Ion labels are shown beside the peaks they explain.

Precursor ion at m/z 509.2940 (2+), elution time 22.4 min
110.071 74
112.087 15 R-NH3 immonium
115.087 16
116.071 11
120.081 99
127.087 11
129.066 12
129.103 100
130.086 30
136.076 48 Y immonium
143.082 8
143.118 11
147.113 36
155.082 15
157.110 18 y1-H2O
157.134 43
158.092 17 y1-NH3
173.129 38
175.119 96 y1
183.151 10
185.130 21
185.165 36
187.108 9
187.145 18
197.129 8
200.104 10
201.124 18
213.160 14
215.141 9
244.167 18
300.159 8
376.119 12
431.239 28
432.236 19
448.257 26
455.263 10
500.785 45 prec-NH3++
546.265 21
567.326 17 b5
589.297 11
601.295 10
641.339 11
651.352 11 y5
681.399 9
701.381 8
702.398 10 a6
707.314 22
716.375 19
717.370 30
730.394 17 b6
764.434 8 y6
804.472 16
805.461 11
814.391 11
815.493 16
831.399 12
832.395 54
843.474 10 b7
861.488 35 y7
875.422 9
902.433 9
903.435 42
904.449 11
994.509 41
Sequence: RPLAEYLR
Match confidence: medium
Runners-up: RPLAEYIR [very low]
These differ only by I and L, which have the same mass.

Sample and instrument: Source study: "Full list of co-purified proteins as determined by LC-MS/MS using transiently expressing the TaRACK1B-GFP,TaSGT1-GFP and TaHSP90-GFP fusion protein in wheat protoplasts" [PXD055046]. The sample originates from Triticum aestivum. Conditions of this sample: material: protoplasts; genotype: transient expression of TaSGT1-GFP; treatment: bait TaSGT1-GFP; time: 16 h after transfection; extract: immunoprecipitation eluate. The proteins had been digested by trypsin. Fragmented by HCD.